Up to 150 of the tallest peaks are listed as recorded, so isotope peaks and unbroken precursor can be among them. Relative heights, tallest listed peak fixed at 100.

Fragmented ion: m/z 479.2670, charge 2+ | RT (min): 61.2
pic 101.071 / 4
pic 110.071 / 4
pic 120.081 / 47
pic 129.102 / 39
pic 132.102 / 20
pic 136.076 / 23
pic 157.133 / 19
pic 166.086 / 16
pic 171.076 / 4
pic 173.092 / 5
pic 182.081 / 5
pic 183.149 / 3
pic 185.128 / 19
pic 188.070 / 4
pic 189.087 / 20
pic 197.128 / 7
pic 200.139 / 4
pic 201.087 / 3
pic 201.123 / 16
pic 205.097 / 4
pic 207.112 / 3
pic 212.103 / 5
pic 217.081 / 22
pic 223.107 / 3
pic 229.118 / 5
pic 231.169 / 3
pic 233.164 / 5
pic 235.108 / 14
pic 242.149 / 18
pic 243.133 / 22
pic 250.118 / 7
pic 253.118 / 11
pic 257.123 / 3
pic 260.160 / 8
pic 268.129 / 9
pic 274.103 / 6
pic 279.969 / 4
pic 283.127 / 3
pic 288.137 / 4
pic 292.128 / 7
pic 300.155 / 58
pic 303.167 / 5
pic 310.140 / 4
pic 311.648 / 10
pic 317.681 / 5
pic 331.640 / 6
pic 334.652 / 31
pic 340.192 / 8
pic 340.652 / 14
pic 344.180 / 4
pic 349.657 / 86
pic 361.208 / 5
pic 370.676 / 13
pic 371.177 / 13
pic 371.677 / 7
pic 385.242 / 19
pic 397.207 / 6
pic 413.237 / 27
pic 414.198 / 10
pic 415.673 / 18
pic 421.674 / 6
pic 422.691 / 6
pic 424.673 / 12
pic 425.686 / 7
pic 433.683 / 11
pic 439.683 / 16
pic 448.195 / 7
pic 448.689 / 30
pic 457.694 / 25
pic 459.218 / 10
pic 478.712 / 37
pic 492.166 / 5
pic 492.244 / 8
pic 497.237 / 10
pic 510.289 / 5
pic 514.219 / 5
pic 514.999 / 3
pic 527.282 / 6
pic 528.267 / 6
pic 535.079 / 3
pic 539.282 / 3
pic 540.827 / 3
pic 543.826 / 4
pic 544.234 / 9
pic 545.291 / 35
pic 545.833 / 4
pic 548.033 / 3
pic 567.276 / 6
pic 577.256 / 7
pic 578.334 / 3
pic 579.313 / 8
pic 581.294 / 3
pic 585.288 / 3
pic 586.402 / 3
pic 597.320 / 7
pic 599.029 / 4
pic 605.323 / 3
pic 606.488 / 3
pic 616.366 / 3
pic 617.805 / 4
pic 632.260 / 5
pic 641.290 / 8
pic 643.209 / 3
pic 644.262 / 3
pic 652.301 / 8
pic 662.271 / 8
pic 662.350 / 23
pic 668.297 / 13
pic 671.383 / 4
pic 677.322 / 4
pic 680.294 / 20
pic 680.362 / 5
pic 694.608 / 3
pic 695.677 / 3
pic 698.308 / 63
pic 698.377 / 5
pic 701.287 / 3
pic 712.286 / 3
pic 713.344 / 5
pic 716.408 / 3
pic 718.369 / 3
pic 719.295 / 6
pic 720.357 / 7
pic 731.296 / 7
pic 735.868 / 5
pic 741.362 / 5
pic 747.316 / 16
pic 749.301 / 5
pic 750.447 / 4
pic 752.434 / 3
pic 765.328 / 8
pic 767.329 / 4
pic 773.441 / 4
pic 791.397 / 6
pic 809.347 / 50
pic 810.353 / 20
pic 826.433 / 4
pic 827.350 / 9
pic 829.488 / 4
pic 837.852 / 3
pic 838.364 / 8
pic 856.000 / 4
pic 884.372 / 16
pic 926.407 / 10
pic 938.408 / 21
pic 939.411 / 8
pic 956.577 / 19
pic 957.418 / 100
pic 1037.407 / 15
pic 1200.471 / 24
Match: IADLPSTQL, high
Matched intensity: 18%
Cleavages seen: 7 of 8
Taxon: Homo sapiens
Observed mass: 956.519 Da
Ions assigned: 132.102 -> y1, 260.160 -> y2, 361.208 -> y3, 545.291 -> y5, 185.128 -> b2, 300.155 -> b3, 413.237 -> b4, 510.289 -> b5, 597.320 -> b6, 698.377 -> b7, 826.433 -> b8, 242.149 -> y2-H2O, 243.133 -> y2-NH3, 344.180 -> y3-NH3, 527.282 -> y5-H2O, 528.267 -> y5-NH3, 579.313 -> b6-H2O, 680.362 -> b7-H2O, 157.133 -> a2, 385.242 -> a4, 101.071 -> imm(Q)

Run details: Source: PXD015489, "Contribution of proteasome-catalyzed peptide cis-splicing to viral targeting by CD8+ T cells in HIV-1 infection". Source species: Homo sapiens. Sample conditions: strain: C8166; material: T cell line cells; treatment: uninfected; extract: HLA class I-bound peptides (W6/32 immunoprecipitation). The spectra come from peptides that were not subjected to protease digestion. The mass spectrometer used for acquisition was Orbitrap Fusion Lumos.